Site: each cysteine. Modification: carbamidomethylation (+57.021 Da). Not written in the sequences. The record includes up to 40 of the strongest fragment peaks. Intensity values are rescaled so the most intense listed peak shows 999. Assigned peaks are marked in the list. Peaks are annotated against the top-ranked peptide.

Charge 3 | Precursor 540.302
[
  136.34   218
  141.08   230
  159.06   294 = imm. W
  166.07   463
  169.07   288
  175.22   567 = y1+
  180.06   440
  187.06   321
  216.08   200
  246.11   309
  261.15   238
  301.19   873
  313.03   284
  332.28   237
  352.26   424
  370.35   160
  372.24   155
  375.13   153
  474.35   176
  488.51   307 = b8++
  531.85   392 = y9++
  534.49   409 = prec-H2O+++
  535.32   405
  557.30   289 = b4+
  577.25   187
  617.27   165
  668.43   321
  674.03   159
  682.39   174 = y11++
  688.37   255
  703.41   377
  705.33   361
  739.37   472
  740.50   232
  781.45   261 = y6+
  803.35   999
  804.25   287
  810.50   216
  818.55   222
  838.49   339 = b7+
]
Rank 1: VRWDLPAHVVDRR (99%)
PTMs: none
Elemental formula: C72H115N25O18
Monoisotopic mass: 1617.8852 Da
Matched intensity: 24%
Bonds covered: 5 of 12
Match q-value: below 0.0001
Species: Mycolicibacterium smegmatis

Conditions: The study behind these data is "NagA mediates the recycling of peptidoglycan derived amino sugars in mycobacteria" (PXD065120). Sample species: Mycolicibacterium smegmatis. Recorded for this sample: material: whole cells; medium: Middlebrook 7H9; time: mid-exponential phase (OD600 0.8); genotype: nagA deletion mutant. The peptides result from digestion with trypsin. What were the spectra measured on? Orbitrap Fusion. Fragment m/z values are accurate only to about 0.5.